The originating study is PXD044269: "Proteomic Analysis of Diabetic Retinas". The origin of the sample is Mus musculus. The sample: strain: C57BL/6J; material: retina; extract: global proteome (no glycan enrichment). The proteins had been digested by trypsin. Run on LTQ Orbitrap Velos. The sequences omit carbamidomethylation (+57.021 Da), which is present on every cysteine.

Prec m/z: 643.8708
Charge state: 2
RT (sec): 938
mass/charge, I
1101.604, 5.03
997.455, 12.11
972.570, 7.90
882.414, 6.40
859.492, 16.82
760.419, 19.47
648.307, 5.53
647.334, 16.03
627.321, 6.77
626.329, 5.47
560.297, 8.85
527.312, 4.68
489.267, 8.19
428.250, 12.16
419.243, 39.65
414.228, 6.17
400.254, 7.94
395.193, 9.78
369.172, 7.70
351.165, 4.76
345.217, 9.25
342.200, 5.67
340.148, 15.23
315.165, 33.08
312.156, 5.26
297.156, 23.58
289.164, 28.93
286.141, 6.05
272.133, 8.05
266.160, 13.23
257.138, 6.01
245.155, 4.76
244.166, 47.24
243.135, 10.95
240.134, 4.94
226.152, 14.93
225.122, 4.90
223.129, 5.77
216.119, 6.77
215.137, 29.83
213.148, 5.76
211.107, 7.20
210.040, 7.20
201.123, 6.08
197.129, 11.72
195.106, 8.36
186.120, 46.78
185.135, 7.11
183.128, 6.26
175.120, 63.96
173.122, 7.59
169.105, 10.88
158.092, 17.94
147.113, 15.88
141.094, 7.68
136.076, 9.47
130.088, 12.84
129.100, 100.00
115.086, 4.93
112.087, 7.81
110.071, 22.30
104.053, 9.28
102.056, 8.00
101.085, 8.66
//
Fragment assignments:
y1 +K 147.11
y2 +P 244.17
y3 +T 345.22
y5 +GS 489.27
y6 +A 560.30
y7 +S 647.33
y8 +L 760.42
y9 +V 859.49
y10 +I 972.57
y11 +E 1101.60
b2 +GK 186.12
b3 +E 315.17
b4 +I 428.25
b5 +V 527.31
y1-H2O 129.10
y1-NH3 130.09
y2-H2O 226.15
y4-H2O 414.23
b3-H2O 297.16
b9-H2O++ 419.24
a4 400.25
internal STP 286.14
internal EIV 342.20
imm E 102.06
Interpretation: GKEIVLSAGSTPK
Conf.: confident
Chemical formula: C56H99N15O19
Monoisotopic mass: 1285.7242 Da
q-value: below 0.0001
Organism: Mus musculus
Neutral mass: 1285.727 Da